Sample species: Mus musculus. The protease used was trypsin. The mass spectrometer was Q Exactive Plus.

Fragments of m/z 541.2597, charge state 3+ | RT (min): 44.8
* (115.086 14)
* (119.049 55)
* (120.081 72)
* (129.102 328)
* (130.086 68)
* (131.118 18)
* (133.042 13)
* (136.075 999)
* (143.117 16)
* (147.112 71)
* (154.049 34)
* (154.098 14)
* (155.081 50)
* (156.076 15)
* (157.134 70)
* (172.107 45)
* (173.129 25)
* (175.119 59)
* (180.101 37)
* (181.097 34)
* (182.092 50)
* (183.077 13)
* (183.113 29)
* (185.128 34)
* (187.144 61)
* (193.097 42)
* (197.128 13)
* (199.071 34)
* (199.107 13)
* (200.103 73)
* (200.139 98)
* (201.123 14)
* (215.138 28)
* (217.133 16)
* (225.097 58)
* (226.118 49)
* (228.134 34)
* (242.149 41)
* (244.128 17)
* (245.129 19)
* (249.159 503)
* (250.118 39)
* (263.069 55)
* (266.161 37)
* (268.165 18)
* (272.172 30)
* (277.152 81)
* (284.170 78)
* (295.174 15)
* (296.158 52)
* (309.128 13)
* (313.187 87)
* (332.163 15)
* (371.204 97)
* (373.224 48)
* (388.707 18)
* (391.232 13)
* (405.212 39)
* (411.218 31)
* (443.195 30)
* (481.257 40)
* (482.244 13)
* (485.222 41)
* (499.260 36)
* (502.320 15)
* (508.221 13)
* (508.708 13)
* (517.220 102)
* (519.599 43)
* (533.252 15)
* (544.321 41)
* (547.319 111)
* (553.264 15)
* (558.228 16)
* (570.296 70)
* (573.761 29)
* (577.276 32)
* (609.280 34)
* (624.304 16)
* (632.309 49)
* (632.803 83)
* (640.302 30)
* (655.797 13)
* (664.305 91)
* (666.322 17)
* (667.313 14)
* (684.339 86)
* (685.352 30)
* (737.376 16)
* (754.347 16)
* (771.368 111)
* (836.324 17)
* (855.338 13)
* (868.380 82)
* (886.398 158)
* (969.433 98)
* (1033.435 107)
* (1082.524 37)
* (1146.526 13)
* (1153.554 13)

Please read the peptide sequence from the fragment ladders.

For precursor m/z 541.2597 and charge 3+: neutral mass 1620.757 Da.

The y series goes from the C-terminus, and its starting value is water plus a proton (19.018):
y1 147.112: +128.094 = K
y2 284.170: +137.058 = H
y3 371.204: +87.034 = S
y4 499.260: +128.056 = Q
y5 570.296: +71.036 = A
y6 684.339: +114.043 = N
y7 771.368: +87.029 = S
y8 886.398: +115.030 = D
y9 1033.435: +147.037 = M(+15.99)
y10 1146.526: +113.091 = L/I
MH+ minus the last y ion: 475.24 = a gap, not read here

The b ladder begins at 1.007 (a proton) and is read from the N-terminus:
b2 277.152: +276.145 = a gap consistent with L/I + Y
b3 405.212: +128.060 = Q

Joining the ladders at b 405.212 and y 1146.526: 71.03 = A

So far the sequence reads {276.145}QALM[Oxidation]DSNAQSHK, with masses in place of the unread parts. L = Leu or Ile.

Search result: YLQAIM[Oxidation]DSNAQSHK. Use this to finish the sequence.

The gap of 276.145 is YL, calculated 276.147.
The whole peptide comes to 1620.757 Da, against 1620.757 measured.

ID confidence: confident
Peak identities:
  147.112 y1
  284.170 y2
  371.204 y3
  499.260 y4
  570.296 y5
  684.339 y6
  771.368 y7
  886.398 y8
  1033.435 y9
  517.220 y9 2+
  1146.526 y10
  573.761 y10 2+
  609.280 y11 2+
  277.152 b2
  405.212 b3
  129.102 y1-H2O
  130.086 y1-NH3
  266.161 y2-H2O
  667.313 y6-NH3
  754.347 y7-NH3
  868.380 y8-H2O
  969.433 y9-CH4SO
  485.222 y9-CH4SO 2+
  508.708 y9-NH3 2+
  1082.524 y10-CH4SO
  1153.554 y11-CH4SO
  664.305 y12-H2O 2+
  249.159 a2
  157.134 AI-CO internal
  172.107 QA-CO internal
  185.128 AI internal
  200.103 QA internal
  225.097 SH internal
  242.149 LQ internal
  263.069 M[Oxidation]D internal
  313.187 LQA internal
  332.163 AIM[Oxidation] internal
  136.075 imm(Y)